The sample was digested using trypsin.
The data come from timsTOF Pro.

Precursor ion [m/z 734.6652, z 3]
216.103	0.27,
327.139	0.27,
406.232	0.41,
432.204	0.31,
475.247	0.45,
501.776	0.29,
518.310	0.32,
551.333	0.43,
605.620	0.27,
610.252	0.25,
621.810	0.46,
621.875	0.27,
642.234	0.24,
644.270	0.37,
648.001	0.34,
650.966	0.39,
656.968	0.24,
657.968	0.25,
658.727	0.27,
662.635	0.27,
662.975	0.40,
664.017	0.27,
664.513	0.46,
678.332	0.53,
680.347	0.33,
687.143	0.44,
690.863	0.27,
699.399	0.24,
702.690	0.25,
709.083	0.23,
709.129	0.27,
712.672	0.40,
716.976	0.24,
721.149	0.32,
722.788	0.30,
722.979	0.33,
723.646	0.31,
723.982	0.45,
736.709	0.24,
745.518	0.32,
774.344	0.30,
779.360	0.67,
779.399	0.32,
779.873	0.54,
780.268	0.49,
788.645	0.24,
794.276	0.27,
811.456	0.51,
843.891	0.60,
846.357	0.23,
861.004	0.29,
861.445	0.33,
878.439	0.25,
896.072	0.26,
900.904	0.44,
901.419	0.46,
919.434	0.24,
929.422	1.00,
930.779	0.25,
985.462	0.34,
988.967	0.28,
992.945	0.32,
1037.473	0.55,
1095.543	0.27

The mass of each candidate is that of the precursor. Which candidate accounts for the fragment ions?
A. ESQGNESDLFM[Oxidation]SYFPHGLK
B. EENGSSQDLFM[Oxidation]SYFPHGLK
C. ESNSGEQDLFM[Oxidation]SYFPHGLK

Answer: A
Matched ions (b and y): 9 for A, 5 for B and 5 for C.

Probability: 0.99
Fragment annotation: y5 (551.33); y7 (861.45); y9 (1095.54); y10²⁺ (621.81); y11²⁺ (678.33); y13²⁺ (779.36); y14²⁺ (843.89); y15²⁺ (900.90); y16²⁺ (929.42); y17³⁺ (662.64); y17³⁺ iso1 (662.98)